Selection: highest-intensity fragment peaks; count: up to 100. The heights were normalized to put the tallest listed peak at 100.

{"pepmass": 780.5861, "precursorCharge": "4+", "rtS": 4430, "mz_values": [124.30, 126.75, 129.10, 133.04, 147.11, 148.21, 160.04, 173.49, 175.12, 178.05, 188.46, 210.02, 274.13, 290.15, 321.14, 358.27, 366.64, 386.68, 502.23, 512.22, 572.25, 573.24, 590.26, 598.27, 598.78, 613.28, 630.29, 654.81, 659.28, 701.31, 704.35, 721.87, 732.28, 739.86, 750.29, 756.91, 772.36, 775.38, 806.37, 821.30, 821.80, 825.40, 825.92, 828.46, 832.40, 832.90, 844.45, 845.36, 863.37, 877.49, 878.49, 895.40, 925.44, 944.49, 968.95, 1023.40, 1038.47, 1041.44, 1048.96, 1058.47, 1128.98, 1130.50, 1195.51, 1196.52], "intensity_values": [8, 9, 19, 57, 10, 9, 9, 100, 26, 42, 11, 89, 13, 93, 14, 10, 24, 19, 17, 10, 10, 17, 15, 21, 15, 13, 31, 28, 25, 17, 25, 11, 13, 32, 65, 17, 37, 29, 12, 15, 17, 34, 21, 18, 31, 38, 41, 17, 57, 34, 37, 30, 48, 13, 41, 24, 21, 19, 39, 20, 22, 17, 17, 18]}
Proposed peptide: HTSYTC[Carbamidomethyl]IC[Carbamidomethyl]C[Carbamidomethyl]SGENAAVLHYGHAGAPN[Deamidated]DR, 99%
Modifications: carbamidomethylation on C6, carbamidomethylation on C8, carbamidomethylation on C9 and deamidation on N26
Elemental formula: C128H191N41O45S3
Mass error: +2.3 ppm
Share of listed intensity explained: 56%
Cleavages seen: 19 of 27
Peak identities: imm. C(cam) at 133.04, y(1)+ at 175.12, y(2)+ at 290.15, b(6)-H2O++ at 366.64, y(4)+ at 502.23, b(5)-H2O+ at 572.25, b(5)+ at 590.26, y(11)++ at 598.27, y(6)+ at 630.29, y(12)++ at 654.81, y(7)+ at 701.31, y(13)++ at 704.35, b(6)-H2O+ at 732.28, y(14)++ at 739.86, b(6)+ at 750.29, y(15)++ at 775.38, b(14)++ at 821.30, b(14)++ iso1 at 821.80, y(16)++ at 832.40, y(16)++ iso1 at 832.90, b(7)-H2O+ at 845.36, b(7)+ at 863.37, y(9)+ at 895.40, y(18)++ at 925.44, y(19)++ at 968.95, b(8)+ at 1023.40, y(10)-NH3+ at 1041.44, y(20)++ at 1048.96, y(10)+ at 1058.47, y(21)++ at 1128.98, y(11)+ at 1195.51, y(11)+ iso1 at 1196.52

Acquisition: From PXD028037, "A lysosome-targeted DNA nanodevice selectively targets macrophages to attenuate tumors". Sample: Mus musculus. The study asks why tumor-associated macrophages cross-present antigens poorly, linking this to hyperactive lysosomal cysteine protease activity, and tests a lysosome-targeted DNA nanodevice (E64-DNA) that inhibits these proteases in mouse tumor models. Proteomics compared whole-cell lysates of M1 and M2 bone marrow-derived macrophages and sorted M1-like and M2-like tumor-associated macrophages. Protein digestion was performed with trypsin. Mass spectrometer Orbitrap Fusion Lumos, fragmentation HCD.